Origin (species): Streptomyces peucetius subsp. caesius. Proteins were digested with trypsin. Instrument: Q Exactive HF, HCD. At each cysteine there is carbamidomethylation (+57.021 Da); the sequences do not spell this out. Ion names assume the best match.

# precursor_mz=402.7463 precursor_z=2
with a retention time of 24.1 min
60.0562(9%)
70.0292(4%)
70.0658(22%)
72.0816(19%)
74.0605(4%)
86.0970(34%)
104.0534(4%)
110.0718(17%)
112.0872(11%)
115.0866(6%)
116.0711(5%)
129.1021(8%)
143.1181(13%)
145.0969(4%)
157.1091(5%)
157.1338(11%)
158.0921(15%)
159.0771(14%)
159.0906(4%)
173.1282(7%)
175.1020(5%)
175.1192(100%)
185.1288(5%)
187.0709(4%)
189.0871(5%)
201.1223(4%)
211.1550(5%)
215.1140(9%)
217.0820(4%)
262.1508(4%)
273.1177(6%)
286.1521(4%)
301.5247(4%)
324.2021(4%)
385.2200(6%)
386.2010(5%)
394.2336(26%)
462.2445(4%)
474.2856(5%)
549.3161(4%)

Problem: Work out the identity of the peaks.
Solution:
mz,ion
175.1192,y1
549.3161,y5
474.2856,b4
157.1091,y1-H2O
158.0921,y1-NH3
215.1140,y2-NH3
394.2336,p-NH3++
72.0816,immonium V
112.0872,immonium R-NH3

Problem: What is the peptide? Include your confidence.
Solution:
1. RVAFVGR [probable]